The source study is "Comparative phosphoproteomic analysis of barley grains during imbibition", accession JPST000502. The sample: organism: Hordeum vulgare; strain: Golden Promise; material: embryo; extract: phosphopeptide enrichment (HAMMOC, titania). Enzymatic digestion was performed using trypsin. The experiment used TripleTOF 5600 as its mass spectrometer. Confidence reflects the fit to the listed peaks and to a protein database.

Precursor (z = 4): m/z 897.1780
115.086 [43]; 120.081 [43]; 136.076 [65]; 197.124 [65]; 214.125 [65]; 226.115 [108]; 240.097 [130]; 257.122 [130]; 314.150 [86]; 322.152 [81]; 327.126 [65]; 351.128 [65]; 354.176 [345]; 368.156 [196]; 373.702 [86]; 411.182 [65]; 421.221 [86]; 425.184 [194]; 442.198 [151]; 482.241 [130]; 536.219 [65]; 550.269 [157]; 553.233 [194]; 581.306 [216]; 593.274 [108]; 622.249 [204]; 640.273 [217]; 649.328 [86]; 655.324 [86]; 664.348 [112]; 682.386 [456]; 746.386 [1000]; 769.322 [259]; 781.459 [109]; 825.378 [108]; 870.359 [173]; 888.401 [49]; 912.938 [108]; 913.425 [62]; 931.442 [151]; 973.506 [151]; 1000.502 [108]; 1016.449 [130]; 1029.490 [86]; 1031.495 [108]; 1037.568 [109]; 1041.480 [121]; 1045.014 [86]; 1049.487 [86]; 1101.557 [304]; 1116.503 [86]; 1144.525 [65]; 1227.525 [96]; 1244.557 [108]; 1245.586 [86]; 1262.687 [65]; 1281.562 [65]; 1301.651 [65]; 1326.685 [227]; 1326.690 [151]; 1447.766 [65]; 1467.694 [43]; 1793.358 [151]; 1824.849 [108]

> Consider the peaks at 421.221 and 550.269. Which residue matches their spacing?
Observed difference: 129.048. Matching residue: glutamate (E). Residue mass: 129.043.

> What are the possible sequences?
[Gln->pyro-Glu]-QQQGQSFTQPQQQQSQSFGQPQQQVPVEVM[Oxidation]R
ID confidence: 99%
Other contenders: none found

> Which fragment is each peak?
120.081 [immonium F], 240.097 [b2], 257.122 [internal QQ], 322.152 [y2], 351.128 [b3-NH3], 354.176 [internal QPQ], 368.156 [b3], 373.702 [y6^2], 421.221 [y3], 425.184 [b4], 536.219 [b5-NH3], 550.269 [y4], 553.233 [b5], 581.306 [internal PQQQV], 622.249 [b6-H2O], 640.273 [b6], 649.328 [y5], 655.324 [y11-NH3^2], 682.386 [y6-CH4SO], 746.386 [y6], 769.322 [b7-H2O], 781.459 [y7-CH4SO], 870.359 [b8-H2O], 888.401 [b8], 973.506 [y8], 1016.449 [b9], 1037.568 [y9-CH4SO], 1045.014 [y18^2], 1101.557 [y9], 1262.687 [y11-CH4SO], 1326.685 [y11], 1447.766 [y13-CH4SO]